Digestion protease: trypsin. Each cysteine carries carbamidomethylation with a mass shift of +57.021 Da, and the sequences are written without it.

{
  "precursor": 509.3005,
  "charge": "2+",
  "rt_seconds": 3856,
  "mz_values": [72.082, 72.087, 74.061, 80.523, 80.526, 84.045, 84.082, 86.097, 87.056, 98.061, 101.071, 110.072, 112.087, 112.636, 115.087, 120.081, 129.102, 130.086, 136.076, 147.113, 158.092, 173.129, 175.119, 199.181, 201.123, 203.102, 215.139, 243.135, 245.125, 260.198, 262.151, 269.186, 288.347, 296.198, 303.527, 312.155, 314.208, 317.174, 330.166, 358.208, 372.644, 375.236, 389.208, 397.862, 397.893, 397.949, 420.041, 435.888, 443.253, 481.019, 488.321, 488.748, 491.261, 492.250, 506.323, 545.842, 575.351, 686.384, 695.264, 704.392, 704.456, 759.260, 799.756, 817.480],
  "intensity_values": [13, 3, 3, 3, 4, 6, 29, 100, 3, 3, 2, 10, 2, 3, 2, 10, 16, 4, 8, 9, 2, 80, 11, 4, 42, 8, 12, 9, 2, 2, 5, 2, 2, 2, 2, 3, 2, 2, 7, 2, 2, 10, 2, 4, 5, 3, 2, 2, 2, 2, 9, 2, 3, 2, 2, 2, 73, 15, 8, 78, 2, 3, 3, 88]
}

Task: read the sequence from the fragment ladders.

A precursor at m/z 509.3005 with charge 2+ means a neutral mass of 1016.586 Da.

y series, C-terminal end first, starting from the mass of water plus a proton (19.018):
y1 175.119: +156.101 = R
y2 262.151: +87.032 = S
y3 375.236: +113.085 = L/I
y4 488.321: +113.085 = L/I
y5 575.351: +87.030 = S
y6 704.392: +129.041 = E
y7 817.480: +113.088 = L/I
Subtracting the last y ion from MH+: 200.11 = a mass that would fit L/I + S, or T + V

b ladder as read from the N-terminus, with a proton (1.007) as the base:
b2 201.123: +200.116 = a mass that would fit L/I + S, or T + V
b3 314.208: +113.085 = L/I
b4 443.253: +129.045 = E

Reading, N- to C-terminus: {200.116}LESLLSR (unresolved stretches are given as masses). L stands for leucine or isoleucine, which have the same mass.

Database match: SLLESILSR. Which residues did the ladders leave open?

200.116 = SL (calculated 200.116)
Peptide mass: 1016.587 Da (calculated).

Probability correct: 99%
Identified fragments: 175.119 -> y1 +R, 262.151 -> y2 +S, 375.236 -> y3 +L, 488.321 -> y4 +I, 575.351 -> y5 +S, 704.392 -> y6 +E, 817.480 -> y7 +L, 201.123 -> b2 +SL, 314.208 -> b3 +L, 443.253 -> b4 +E, 158.092 -> y1-NH3, 245.125 -> y2-NH3, 358.208 -> y3-NH3, 686.384 -> y6-H2O, 296.198 -> b3-H2O, 173.129 -> a2, 215.139 -> int. LE-CO, 243.135 -> int. LE, 312.155 -> int. LES-H2O, 330.166 -> int. LES, 84.045 -> imm(E-H2O), 86.097 -> imm(L/I), 112.087 -> imm(R-NH3)